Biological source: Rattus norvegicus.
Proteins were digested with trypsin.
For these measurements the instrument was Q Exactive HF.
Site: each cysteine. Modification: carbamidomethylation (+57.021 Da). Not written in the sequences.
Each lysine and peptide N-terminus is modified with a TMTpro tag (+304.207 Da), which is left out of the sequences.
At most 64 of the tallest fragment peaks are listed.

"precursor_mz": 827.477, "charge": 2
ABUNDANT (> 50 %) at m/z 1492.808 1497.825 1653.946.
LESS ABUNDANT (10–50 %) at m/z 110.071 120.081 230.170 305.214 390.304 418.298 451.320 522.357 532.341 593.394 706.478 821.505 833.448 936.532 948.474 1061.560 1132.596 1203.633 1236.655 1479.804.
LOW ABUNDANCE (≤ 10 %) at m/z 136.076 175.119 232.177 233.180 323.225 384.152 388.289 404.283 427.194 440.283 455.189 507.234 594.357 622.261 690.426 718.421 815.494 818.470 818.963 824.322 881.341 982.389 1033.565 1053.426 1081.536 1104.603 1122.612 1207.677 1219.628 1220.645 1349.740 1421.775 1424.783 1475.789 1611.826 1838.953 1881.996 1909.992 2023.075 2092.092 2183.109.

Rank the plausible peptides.
- INWDDLAAK (99%)

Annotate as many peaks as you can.
451.32: y1; 522.36: y2; 593.39: y3; 706.48: y4; 821.51: y5; 936.53: y6; 1122.61: y7; 1236.66: y8; 418.30: b1; 532.34: b2; 718.42: b3; 833.45: b4; 948.47: b5; 1061.56: b6; 1132.60: b7; 1203.63: b8; 1104.60: y7-H2O; 1219.63: y8-NH3; 390.30: a1; 690.43: a3; 1033.57: a6; 818.47: precursor-H2O^2; 818.96: precursor-NH3^2; 1653.95: precursor; 305.21: tag ion

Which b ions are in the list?
b1, b2, b3, b4, b5, b6, b7 and b8.